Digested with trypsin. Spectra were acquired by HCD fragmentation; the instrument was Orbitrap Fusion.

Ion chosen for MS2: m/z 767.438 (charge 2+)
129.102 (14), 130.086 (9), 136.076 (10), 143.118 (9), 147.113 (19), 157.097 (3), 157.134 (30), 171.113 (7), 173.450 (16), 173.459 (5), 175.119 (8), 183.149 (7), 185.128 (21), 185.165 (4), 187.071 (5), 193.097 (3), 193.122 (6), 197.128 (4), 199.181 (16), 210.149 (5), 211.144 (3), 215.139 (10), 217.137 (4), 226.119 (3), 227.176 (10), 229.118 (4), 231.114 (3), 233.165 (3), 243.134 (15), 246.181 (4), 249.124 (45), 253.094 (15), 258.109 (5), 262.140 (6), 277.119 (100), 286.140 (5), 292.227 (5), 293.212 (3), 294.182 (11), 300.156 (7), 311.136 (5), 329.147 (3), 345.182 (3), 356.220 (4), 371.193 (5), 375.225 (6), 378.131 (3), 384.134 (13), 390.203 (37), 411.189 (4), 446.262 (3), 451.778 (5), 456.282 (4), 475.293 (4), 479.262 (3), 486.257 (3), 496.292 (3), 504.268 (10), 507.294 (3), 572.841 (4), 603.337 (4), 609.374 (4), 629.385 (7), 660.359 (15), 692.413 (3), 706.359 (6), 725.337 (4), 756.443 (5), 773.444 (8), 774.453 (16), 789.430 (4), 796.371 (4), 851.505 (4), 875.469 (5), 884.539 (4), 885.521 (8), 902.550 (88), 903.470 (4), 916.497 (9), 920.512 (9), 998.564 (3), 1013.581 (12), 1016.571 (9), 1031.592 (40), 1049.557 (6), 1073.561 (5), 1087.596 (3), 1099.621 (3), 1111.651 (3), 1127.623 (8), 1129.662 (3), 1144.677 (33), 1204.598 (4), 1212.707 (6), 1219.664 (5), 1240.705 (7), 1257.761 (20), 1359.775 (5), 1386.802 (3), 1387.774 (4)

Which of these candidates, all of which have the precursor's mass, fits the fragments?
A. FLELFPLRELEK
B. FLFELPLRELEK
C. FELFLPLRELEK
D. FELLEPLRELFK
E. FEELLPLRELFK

D, i.e. FELLEPLRELFK. Per candidate, the matched b and y ions number 7 for A, 3 for B, 9 for C, 17 for D and 13 for E.

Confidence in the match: firm
Peak annotations: 277.12: b2; 902.55: y7; 249.12: a2; 1031.59: y8; 390.20: b3; 1144.68: y9; 1257.76: y10; 147.11: y1; 199.18: internal LL-CO; 243.13: internal EL; 129.10: y1-H2O; 1013.58: y8-H2O; 294.18: y2; 215.14: internal EL-CO; 227.18: internal LL; 130.09: y1-NH3; 885.52: y7-NH3; 1127.62: b9; 1240.71: b10; 629.39: y10 2+; 183.15: internal PL-CO; 1212.71: a10; 756.44: internal PLRELF; 451.78: y7 2+; 1359.78: a11; 356.22: internal ELL; 884.54: y7-H2O; 1387.77: b11; 572.84: y9 2+; 609.37: internal PLREL; 692.41: y5; 1386.80: y11; 211.14: internal PL; 496.29: internal EPLR; 998.56: b8; 507.29: y8-H2O 2+; 1099.62: a9